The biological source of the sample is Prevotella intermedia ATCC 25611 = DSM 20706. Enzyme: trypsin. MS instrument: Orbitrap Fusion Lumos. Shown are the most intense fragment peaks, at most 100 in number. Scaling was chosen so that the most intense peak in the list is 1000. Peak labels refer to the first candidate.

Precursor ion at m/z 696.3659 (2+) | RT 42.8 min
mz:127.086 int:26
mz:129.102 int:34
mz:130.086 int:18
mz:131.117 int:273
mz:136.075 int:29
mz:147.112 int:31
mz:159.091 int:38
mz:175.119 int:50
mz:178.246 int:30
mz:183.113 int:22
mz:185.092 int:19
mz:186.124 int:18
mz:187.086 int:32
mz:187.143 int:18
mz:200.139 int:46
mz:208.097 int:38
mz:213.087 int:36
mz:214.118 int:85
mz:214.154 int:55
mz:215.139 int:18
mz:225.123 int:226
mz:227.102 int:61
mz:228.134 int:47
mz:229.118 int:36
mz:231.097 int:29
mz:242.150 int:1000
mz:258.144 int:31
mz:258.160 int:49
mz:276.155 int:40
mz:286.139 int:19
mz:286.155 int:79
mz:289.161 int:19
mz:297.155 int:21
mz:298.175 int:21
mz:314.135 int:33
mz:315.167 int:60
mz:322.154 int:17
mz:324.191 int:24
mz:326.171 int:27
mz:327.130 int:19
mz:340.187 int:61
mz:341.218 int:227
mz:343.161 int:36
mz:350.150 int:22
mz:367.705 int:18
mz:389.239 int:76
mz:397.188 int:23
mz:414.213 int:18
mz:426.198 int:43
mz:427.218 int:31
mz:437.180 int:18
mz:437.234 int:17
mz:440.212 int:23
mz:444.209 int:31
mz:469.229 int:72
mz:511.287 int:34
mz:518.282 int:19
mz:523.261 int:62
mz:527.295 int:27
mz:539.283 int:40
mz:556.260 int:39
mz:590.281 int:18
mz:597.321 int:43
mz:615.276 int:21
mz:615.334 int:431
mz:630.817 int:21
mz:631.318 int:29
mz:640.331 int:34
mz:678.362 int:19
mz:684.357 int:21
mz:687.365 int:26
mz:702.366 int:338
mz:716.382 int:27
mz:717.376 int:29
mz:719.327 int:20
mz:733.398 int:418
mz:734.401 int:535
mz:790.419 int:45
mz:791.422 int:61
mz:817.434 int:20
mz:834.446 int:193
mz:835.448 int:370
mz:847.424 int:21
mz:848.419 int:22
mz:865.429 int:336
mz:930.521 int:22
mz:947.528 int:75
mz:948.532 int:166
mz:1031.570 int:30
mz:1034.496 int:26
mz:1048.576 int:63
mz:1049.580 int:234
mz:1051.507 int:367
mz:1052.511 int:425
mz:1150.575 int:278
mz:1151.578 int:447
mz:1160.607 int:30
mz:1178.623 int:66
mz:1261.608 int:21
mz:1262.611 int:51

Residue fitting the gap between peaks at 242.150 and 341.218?
The distance between the peaks is 99.068, which fits the residue mass of valine (V), 99.068.

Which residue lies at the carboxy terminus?
It is lysine (K).

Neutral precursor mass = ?
The expression (m/z − 1.00728) × 2 evaluates to 1390.717 Da.

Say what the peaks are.
147.112 y1 +K | 276.155 y2 +E | 389.239 y3 +L | 518.282 y4 +E | 615.334 y5 +P | 702.366 y6 +S | 865.429 y7 +Y | 1051.507 y8 +W | 1150.575 y9 +V | 242.150 b2 +LQ | 341.218 b3 +V | 527.295 b4 +W | 129.102 y1-H2O | 130.086 y1-NH3 | 258.144 y2-H2O | 597.321 y5-H2O | 684.357 y6-H2O | 847.424 y7-H2O | 1261.608 y10-NH3 | 630.817 y10-H2O++ | 225.123 b2-NH3 | 324.191 b3-NH3 | 214.154 a2 | 687.365 precursor-H2O++ | 185.092 int. SP | 200.139 int. QV-CO | 227.102 int. PE | 228.134 int. QV | 258.160 int. VW-CO | 286.155 int. VW | 314.135 int. SPE | 322.154 int. WY-CO | 340.187 int. PEL | 350.150 int. WY | 414.213 int. QVW | 427.218 int. SPEL | 437.180 int. WYS | 469.229 int. PELE | 136.075 Imm-Y | 159.091 Imm-W | 631.318 y10-H2O++ isotope | 1052.511 y8 isotope

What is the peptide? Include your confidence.
LQVWYSPELEK
Match probability: 99%
Probably mixed in: GGVETLTPISFNR/2 at m/z 695.87, with 175.119 y1 | 214.118 b3 | 289.161 y2 | 343.161 b4 | 444.209 b5 | 523.261 y4 | 733.398 y6 | 834.446 y7 | 947.528 y8 | 1048.576 y9